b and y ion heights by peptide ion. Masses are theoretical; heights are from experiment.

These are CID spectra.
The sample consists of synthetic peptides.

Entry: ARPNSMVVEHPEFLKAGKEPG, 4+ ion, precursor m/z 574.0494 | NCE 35
173.092 120 [y_2]; 228.146 60 [b_2]; 229.466 30 [y_7^3]; 244.129 10 [y_5^2]; 263.640 20 [b_5^2]
267.161 40 [y_8^3]; 279.648 30 [y_6^2]; 302.135 30 [y_3]; 316.183 30 [y_9^3]; 329.160 60 [b_6^2]
343.695 70 [y_7^2]; 359.198 10 [y_10^3]; 374.522 40 [b_10^3]; 378.695 160 [b_7^2]; 391.549 40 [y_11^3]
400.237 40 [y_8^2]; 428.229 130 [b_8^2]; 430.230 40 [y_4]; 437.235 330 [y_12^3]; 439.241 70 [b_4]
449.887 20 [b_12^3]; 473.771 90 [y_9^2]; 480.249 110 [y_13^3]; 487.251 340 [y_5]; 492.750 90 [b_9^2]
513.272 480 [y_14^3]; 526.273 270 [b_5]; 536.605 410 [b_14^3]; 538.293 90 [y_10^2]; 546.295 300 [y_15^3]
558.288 350 [y_6]; 561.280 270 [b_10^2]; 579.303 10 [b_15^3]; 586.819 689 [y_11^2]; 589.975 50 [y_16^3]
602.982 160 [b_16^3]; 609.806 10 [b_11^2]; 618.985 60 [y_17^3]; 621.989 40 [b_17^3]; 655.349 589 [y_12^2]
657.314 440 [b_6]; 664.688 340 [b_18^3]; 674.327 440 [b_12^2]; 686.383 190 [y_7]; 689.351 160 [y_19^3]
719.870 589 [y_13^2]; 740.053 100 [b_20^3]; 741.384 40 [y_20^3]; 747.862 270 [b_13^2]; 756.382 440 [b_7]
769.404 999 [y_14^2]; 799.467 30 [y_8]; 804.404 929 [b_14^2]; 818.938 549 [y_15^2]; 855.451 130 [b_8]
868.451 130 [b_15^2]; 884.459 40 [y_16^2]; 927.975 30 [y_17^2]; 932.480 20 [b_17^2]; 946.536 40 [y_9]
984.493 210 [b_9]; 984.996 120 [y_18^2]; 1033.522 10 [y_19^2]; 1075.578 20 [y_10]; 1121.552 80 [b_10]
1172.631 100 [y_11]

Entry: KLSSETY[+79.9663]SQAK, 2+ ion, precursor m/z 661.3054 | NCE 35
218.150 50 [y_2]; 242.186 150 [b_2]; 329.218 80 [b_3]; 346.208 20 [y_3]; 416.250 40 [b_4]
433.241 110 [y_4]; 445.189 20 [b_7^2]; 488.705 80 [b_8^2]; 497.200 10 [y_8^2]; 540.716 10 [y_9^2]
545.293 100 [b_5]; 552.734 10 [b_9^2]; 588.253 60 [b_10^2]; 597.258 80 [y_10^2]; 646.341 70 [b_6]
676.270 110 [y_5]; 777.318 360 [y_6]; 889.370 160 [b_7]; 906.360 50 [y_7]; 976.402 70 [b_8]
993.392 390 [y_8]; 1080.425 999 [y_9]; 1104.461 120 [b_9]; 1175.498 270 [b_10]; 1193.509 440 [y_10]

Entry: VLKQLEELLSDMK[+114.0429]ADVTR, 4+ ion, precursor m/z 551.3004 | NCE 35
175.119 20 [y_1]; 213.160 50 [b_2]; 235.160 10 [b_4^2]; 245.635 10 [y_4^2]; 268.484 10 [y_6^3]
276.167 90 [y_2]; 281.153 30 [y_5^2]; 341.255 20 [b_3]; 356.224 70 [b_6^2]; 375.235 110 [y_3]
379.517 10 [y_9^3]; 402.222 100 [y_6^2]; 417.212 70 [y_10^3]; 420.745 120 [b_7^2]; 454.906 120 [y_11^3]
467.742 250 [y_7^2]; 469.313 70 [b_4]; 477.287 160 [b_8^2]; 490.262 190 [y_4]; 525.256 210 [y_8^2]
533.829 370 [b_9^2]; 540.935 110 [y_13^3]; 561.299 320 [y_5]; 568.772 709 [y_9^2]; 571.647 70 [b_14^3]
577.345 70 [b_10^2]; 578.629 30 [y_14^3]; 582.397 40 [b_5]; 609.989 70 [b_15^3]; 621.316 30 [y_15^3]
625.314 709 [y_10^2]; 634.858 90 [b_11^2]; 664.014 999 [y_16^3]; 676.694 30 [b_17^3]; 681.856 220 [y_11^2]
700.379 50 [b_12^2]; 701.709 190 [y_17^3]; 711.440 80 [b_6]; 746.377 220 [y_12^2]; 803.437 30 [y_6]
810.898 20 [y_13^2]; 821.448 60 [b_13^2]; 840.483 100 [b_7]; 856.966 30 [b_14^2]; 867.441 10 [y_14^2]
914.480 40 [b_15^2]; 931.470 20 [y_15^2]; 953.567 100 [b_8]

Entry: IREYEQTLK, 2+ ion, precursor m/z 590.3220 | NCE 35
260.197 220 [y_2]; 270.192 100 [b_2]; 281.653 10 [b_4^2]; 346.174 30 [b_5^2]; 361.245 150 [y_3]
399.235 100 [b_3]; 410.203 100 [b_6^2]; 455.729 10 [y_7^2]; 460.727 170 [b_7^2]; 489.303 280 [y_4]
517.269 60 [b_8^2]; 533.780 130 [y_8^2]; 562.298 220 [b_4]; 618.346 60 [y_5]; 691.341 809 [b_5]
781.409 120 [y_6]; 819.400 460 [b_6]; 910.452 250 [y_7]; 920.447 769 [b_7]; 1033.531 999 [b_8]

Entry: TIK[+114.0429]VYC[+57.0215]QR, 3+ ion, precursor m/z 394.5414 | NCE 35
215.139 110 [b_2]; 232.108 10 [y_3^2]; 278.676 30 [b_4^2]; 303.178 30 [y_2]; 313.639 60 [y_4^2]
360.208 50 [b_5^2]; 363.174 40 [y_5^2]; 440.223 10 [b_6^2]; 457.277 20 [b_3]; 463.208 100 [y_3]
484.243 999 [y_6^2]; 540.785 30 [y_7^2]; 556.345 20 [b_4]; 626.271 60 [y_4]

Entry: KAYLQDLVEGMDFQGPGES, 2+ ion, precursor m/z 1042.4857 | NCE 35
363.203 20 [b_3]; 389.167 130 [y_4]; 446.188 290 [y_5]; 476.287 50 [b_4]; 574.247 120 [y_6]
604.345 60 [b_5]; 682.332 10 [b_12^2]; 719.372 110 [b_6]; 721.315 140 [y_7]; 755.866 20 [b_13^2]
819.895 50 [b_14^2]; 832.456 300 [b_7]; 836.342 180 [y_8]; 848.406 40 [b_15^2]; 896.932 40 [b_16^2]
925.443 90 [b_17^2]; 931.525 999 [b_8]; 967.383 100 [y_9]; 989.964 569 [b_18^2]; 1024.404 769 [y_10]
1060.567 490 [b_9]; 1117.589 90 [b_10]; 1153.447 659 [y_11]; 1248.629 559 [b_11]; 1252.515 240 [y_12]
1363.656 230 [b_12]; 1365.599 90 [y_13]; 1480.626 60 [y_14]; 1510.725 250 [b_13]; 1608.685 40 [y_15]
1638.783 639 [b_14]; 1695.805 300 [b_15]; 1721.769 40 [y_16]; 1884.832 20 [y_17]

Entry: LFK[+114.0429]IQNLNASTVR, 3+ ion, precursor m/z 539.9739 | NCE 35
175.119 20 [y_1]; 261.160 180 [b_2]; 274.187 20 [y_2]; 324.177 50 [y_6^2]; 372.724 70 [b_5^2]
375.235 110 [y_3]; 380.719 70 [y_7^2]; 429.745 140 [b_6^2]; 437.741 100 [y_8^2]; 462.267 490 [y_4]
486.287 589 [b_7^2]; 501.770 230 [y_9^2]; 503.298 190 [b_3]; 533.304 400 [y_5]; 558.312 180 [y_10^2]
578.827 220 [b_9^2]; 616.382 150 [b_4]; 622.343 20 [b_10^2]; 647.347 999 [y_6]; 672.867 20 [b_11^2]
679.381 919 [y_11^2]; 722.401 10 [b_12^2]; 744.440 190 [b_5]; 752.915 90 [y_12^2]; 760.431 60 [y_7]
858.483 110 [b_6]; 874.474 60 [y_8]; 971.567 50 [b_7]

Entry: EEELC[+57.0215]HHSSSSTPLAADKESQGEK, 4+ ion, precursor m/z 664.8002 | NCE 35
370.482 166 [b_9^3]; 403.206 333 [y_7^2]; 424.886 42 [y_12^3]; 460.720 83 [y_8^2]; 461.235 83 [y_4]
468.187 125 [b_7^2]; 496.238 125 [y_9^2]; 511.703 83 [b_8^2]; 531.757 125 [y_10^2]; 532.232 42 [b_14^3]
548.267 208 [y_5]; 588.299 83 [y_11^2]; 620.297 250 [y_18^3]; 636.825 416 [y_12^2]; 642.251 125 [b_11^2]
665.984 42 [y_19^3]; 677.310 333 [y_6]; 687.349 83 [y_13^2]; 692.775 42 [b_12^2]; 719.327 999 [y_20^3]
730.865 166 [y_14^2]; 732.655 83 [b_20^3]; 757.022 541 [y_21^3]; 774.381 500 [y_15^2]; 775.341 166 [b_21^3]
794.349 291 [b_22^3]; 798.309 83 [b_6]; 800.036 958 [y_22^3]; 805.405 125 [y_7]; 817.897 541 [y_16^2]
833.362 83 [b_15^2]; 837.363 125 [b_23^3]; 843.050 125 [y_23^3]; 861.413 583 [y_17^2]; 920.432 166 [y_8]
926.394 125 [b_17^2]; 929.943 166 [y_18^2]; 991.469 83 [y_9]; 1062.506 83 [y_10]

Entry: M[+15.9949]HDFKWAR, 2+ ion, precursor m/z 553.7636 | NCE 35
175.119 85 [y_1]; 246.156 85 [y_2]; 285.102 317 [b_2]; 400.129 256 [b_3]; 431.189 24 [b_6^2]
432.235 317 [y_3]; 466.708 37 [b_7^2]; 480.246 268 [y_7^2]; 547.197 195 [b_4]; 560.330 171 [y_4]
675.292 85 [b_5]; 707.399 597 [y_5]; 822.426 999 [y_6]; 861.371 37 [b_6]; 932.408 146 [b_7]
959.485 110 [y_7]

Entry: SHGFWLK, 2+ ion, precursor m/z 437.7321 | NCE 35
147.113 67 [y_1]; 225.098 517 [b_2]; 260.197 34 [y_2]; 282.120 34 [b_3]; 394.216 370 [y_6^2]
429.188 168 [b_4]; 446.276 22 [y_3]; 593.345 67 [y_4]; 615.267 67 [b_5]; 650.366 999 [y_5]
728.352 191 [b_6]